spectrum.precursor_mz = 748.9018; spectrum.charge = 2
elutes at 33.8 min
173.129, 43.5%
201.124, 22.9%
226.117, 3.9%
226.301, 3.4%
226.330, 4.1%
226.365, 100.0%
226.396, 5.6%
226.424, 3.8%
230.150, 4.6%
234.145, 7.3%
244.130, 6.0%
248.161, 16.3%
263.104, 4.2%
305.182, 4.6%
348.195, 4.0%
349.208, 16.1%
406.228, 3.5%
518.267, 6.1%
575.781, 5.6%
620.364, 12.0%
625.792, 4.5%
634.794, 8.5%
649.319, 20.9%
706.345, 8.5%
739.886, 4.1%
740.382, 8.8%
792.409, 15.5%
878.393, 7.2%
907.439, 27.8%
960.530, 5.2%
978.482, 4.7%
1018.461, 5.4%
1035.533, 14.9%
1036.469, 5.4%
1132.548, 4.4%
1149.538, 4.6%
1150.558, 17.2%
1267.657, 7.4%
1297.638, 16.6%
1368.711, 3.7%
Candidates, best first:
1. KTGSYGALAEITASK (90%)
Modifications: none
Chemical formula: C65H109N17O23
Theoretical neutral mass: 1495.7882 Da
Error: +0.6 ppm
Bonds covered: 7 of 14
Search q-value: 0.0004
From protein: Protein phosphatase 1 regulatory subunit 12A (PPP1R12A, O14974)
Position in protein: 442-456
Protein's organism: Homo sapiens
Fragment matches: y2 234.145, y3 305.182, y4 406.228, y10 960.530, y13 1267.657, y14 1368.711, b2 230.150, b10 978.482, precursor-H2O++ 739.886, precursor-NH3++ 740.382

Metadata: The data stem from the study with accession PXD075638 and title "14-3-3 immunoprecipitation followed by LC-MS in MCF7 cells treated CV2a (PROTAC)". The sample is from Homo sapiens. Recorded for this sample: strain: MCF7; material: cells; extract: pan-14-3-3 immunoprecipitation. The peptides result from digestion with trypsin. The mass spectrometer used was Orbitrap Exploris 480, with HCD as the fragmentation method.